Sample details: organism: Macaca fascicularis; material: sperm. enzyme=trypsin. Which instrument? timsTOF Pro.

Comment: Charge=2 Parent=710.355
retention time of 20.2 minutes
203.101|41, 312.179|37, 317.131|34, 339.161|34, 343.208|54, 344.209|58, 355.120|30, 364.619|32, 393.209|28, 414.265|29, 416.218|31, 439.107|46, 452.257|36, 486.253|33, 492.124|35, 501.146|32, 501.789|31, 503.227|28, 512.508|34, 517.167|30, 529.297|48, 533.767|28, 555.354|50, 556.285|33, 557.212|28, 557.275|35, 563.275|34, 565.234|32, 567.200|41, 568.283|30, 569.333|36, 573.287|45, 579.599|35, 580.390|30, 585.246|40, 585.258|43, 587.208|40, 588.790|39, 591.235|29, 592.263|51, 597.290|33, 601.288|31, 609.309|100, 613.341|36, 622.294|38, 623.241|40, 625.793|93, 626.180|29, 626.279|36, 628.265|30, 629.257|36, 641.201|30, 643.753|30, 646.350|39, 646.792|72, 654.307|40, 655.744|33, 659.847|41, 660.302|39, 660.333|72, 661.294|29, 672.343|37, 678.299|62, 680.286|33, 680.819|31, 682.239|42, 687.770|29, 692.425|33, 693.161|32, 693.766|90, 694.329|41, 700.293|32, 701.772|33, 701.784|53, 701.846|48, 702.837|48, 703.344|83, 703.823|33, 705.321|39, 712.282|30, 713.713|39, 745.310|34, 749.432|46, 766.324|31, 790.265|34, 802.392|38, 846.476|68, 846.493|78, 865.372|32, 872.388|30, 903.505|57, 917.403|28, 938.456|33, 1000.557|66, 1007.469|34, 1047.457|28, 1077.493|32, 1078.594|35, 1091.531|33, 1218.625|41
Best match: TTC(+57.02)GPGPGHLVPAR (confidence 0.99)
Monoisotopic mass: 1418.7089 Da
Bonds covered: 10 of 13
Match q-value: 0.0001
Precursor neutral mass: 1418.695 Da
Peptide ends: one end was not made by the enzyme
Order not fixed by the main ion series: L10-V11, P12-R14
Annotated peaks: 609.309 y_12^2+, 846.493 y_8, 1000.557 y_10, 903.505 y_9, 343.208 y_3, 555.354 y_5, 529.297 y_11^2+, 701.846 precursor-NH3^2+, 749.432 y_7, 203.101 b_2, 659.847 y_13^2+, 452.257 y_9^2+, 692.425 y_6, 1077.493 b_11, 865.372 b_9